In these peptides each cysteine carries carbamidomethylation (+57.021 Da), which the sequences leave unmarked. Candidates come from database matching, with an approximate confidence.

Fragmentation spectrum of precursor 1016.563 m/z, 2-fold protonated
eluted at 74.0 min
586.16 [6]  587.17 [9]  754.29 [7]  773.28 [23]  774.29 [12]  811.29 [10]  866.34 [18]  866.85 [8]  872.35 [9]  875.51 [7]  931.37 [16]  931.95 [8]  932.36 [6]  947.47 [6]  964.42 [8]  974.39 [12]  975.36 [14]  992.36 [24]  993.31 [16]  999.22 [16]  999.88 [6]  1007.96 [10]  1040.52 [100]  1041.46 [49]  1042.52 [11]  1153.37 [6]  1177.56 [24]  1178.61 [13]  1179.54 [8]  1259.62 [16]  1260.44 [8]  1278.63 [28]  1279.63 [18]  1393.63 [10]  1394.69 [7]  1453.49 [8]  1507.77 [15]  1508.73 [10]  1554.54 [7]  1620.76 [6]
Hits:
#1 VAIQLNDTHPAVSVAELVR, very strong, 99%
PTMs: none; Chemical formula: C89H150N26O28; Monoisotopic mass: 2031.1113 Da; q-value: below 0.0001; Order taken from the database: V1-A2, I3-Q4, P10-A11, S13-V14, A15-R19
Explained peaks: y10+ 1040.52, y10+ isotope 1041.46, y12+ 1278.63, b9+ 992.36, y11+ 1177.56, y7+ 773.28, y12+ isotope 1279.63, b9+ isotope 993.31, b12+ 1259.62, y17++ 931.37, y14+ 1507.77, b9-NH3+ 975.36, y11+ isotope 1178.61, b9-H2O+ 974.39, y7+ isotope 774.29, y14+ isotope 1508.73, y13+ 1393.63, y15++ 811.29, y8+ 872.35, y5+ 587.17, b12+ isotope 1260.44, a9+ 964.42, b7+ 754.29, y13+ isotope 1394.69, y15+ 1620.76

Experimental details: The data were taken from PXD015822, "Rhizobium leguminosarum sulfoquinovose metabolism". Origin (species): Rhizobium cf. leguminosarum. Sample conditions: material: whole cell lysate; treatment: sulfoquinovose. The proteins were cleaved with trypsin. The measurements used LTQ Orbitrap Elite as the mass spectrometer and CID for fragmentation. Fragment m/z values are accurate only to about 0.5.